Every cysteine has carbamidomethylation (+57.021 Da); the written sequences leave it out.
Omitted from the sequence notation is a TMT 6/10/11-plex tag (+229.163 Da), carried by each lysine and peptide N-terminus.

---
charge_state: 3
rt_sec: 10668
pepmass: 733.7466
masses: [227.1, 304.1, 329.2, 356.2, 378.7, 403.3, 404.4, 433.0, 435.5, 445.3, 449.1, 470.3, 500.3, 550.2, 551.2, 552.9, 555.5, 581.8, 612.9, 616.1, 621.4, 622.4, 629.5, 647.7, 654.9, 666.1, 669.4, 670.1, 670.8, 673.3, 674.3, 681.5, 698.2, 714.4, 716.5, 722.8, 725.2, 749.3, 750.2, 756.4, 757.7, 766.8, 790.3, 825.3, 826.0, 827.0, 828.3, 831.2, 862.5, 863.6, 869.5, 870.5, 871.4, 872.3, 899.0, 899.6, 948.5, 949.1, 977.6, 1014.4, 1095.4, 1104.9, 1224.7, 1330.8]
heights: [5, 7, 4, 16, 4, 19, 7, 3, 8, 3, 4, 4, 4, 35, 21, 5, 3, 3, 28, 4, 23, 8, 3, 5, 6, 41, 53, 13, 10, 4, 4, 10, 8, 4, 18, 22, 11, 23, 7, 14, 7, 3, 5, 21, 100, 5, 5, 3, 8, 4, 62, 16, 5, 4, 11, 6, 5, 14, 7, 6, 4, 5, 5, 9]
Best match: VLGQELPQ(+0.98)EILQAFVER
P(correct): 0.98
Alternative assignments: nothing close
Precursor mass error: +1.4 ppm; Explained intensity: 56%; Bond coverage: 11 of 16; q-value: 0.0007; Protein: 97 kDa heat shock protein (PAPYR_1497, A0ABQ8UTH8); Protein positions: 677-693; Measured neutral mass: 2198.218 Da
Assigned peaks: 304.1 = y2+; 403.3 = y3+; 550.2 = y4+; 621.4 = y5+; 749.3 = y6+; 862.5 = y7+; 552.9 = y9++; 1330.8 = y11+; 666.1 = y11++; 722.8 = y12++; 329.2 = b1+; 756.4 = b5+; 869.5 = b6+; 435.5 = b6++; 1095.4 = b8+; 1224.7 = b9+; 612.9 = b9++; 669.4 = b10++; 825.3 = b13++; 899.0 = b14++; 404.4 = y3+ M+1; 622.4 = y5+ M+1; 750.2 = y6+ M+1; 863.6 = y7+ M+1; 870.5 = b6+ M+1

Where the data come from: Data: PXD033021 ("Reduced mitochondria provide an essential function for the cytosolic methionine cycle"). Sample from Paratrimastix pyriformis. Sample details: material: cells; tmt channels: differential centrifugation subcellular fractions (LOPIT). The digest was prepared with trypsin. Fragment spectra were generated by CID and measured on Orbitrap Fusion. The fragment scans are low resolution (about ±0.5 m/z).